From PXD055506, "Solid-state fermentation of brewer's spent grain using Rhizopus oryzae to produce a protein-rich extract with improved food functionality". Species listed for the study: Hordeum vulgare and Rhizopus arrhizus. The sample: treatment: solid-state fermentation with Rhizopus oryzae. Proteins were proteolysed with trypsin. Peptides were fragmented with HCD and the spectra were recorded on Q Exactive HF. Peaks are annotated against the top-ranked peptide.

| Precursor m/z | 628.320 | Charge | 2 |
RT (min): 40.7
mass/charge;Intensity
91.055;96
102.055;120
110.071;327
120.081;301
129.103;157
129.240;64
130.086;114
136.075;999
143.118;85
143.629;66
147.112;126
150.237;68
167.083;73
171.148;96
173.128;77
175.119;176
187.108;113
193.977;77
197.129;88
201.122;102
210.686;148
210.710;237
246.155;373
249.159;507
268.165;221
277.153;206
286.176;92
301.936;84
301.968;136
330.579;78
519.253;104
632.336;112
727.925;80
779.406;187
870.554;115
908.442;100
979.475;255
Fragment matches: y1 at 175.119, y2 at 246.155, y5 at 519.253, y6 at 632.336, y7 at 779.406, y8 at 908.442, y9 at 979.475, b2 at 277.153, a2 at 249.159, imm E at 102.055, imm F at 120.081, imm Y at 136.075
Possible identities: {"YLAEFLTGDAR": 0.99}
Modifications: none
Monoisotopic mass: 1254.6245 Da
Explained intensity: 54%
Bonds covered: 7 of 10
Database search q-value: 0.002
Precursor neutral mass: 1254.625 Da
Order taken from the database: Y1-L2, T7-D9